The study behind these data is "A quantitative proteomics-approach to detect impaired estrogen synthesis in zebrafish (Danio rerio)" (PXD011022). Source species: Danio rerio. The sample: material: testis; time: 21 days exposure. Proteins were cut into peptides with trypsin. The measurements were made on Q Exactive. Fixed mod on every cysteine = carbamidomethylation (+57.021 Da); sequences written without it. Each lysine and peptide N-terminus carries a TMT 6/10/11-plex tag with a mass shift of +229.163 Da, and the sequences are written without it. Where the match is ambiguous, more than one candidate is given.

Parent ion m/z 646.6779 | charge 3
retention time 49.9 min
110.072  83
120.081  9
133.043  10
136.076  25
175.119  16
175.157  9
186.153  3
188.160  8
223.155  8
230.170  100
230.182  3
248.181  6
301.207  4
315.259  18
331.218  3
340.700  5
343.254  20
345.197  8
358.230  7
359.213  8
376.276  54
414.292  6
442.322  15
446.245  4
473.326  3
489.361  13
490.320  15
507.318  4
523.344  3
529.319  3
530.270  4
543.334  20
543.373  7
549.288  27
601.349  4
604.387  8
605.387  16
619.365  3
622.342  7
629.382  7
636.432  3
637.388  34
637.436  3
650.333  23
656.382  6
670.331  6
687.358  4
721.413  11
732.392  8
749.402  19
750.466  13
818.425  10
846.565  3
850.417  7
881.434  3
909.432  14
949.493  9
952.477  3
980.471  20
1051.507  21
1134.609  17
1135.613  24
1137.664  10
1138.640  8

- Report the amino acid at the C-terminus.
  Lysine, symbol K.

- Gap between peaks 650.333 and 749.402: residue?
  Gap 99.069: valine (V), residue mass 99.068.

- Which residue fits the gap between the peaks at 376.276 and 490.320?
  The residue matching the gap of 114.044 is asparagine (N), residue mass 114.043.

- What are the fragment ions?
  {"y1": 376.28, "y2": 490.32, "y3": 637.39, "y4": 750.47, "b3": 549.29, "b4": 650.33, "b5": 749.40, "b6": 909.43, "b7": 980.47, "b8": 1051.51, "a4": 622.34, "a5": 721.41, "a6": 881.43, "a7": 952.48, "immonium H": 110.07, "immonium F": 120.08, "immonium C(cam)": 133.04, "tag ion": 230.17}

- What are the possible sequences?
  GFDTVCAAHIFNK 0.99